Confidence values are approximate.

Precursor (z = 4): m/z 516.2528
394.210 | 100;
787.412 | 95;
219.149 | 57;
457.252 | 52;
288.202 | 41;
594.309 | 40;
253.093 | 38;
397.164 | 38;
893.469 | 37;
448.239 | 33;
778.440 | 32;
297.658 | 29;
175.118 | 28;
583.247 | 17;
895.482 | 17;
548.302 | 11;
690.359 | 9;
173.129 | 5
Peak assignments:
175.118 → y_1 +R
457.252 → y_5
594.309 → y_6 +H
297.658 → y_6++
895.482 → y_9 +STL
448.239 → y_9++
548.302 → y_11++ +SL
397.164 → b_3 +C(cam)VH
583.247 → b_4 +W
690.359 → y_7-NH3
Putative peptide: C(cam)VHWPEGTSLSTLHGGAPR
Confidence: good
Mods: carbamidomethylation on C1
Theoretical neutral mass: 2060.9850 Da
Error: -1.4 ppm
Backbone bonds with an ion: 7 of 18
Protein's organism: Pseudomonas putida
Order not shown by the fragments: C1-H3, P5-T8, S9-L10, S11-L13, G15-P18

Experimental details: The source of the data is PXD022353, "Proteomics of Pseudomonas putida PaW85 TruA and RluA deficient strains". Source organism: Pseudomonas putida KT2440. Recorded for this sample: strain: PaW85 (KT2440 isogenic); material: whole cells; genotype: wild type; medium: M9 glucose + casamino acids; time: mid-log phase. The protease used was trypsin. Spectra from LTQ Orbitrap XL.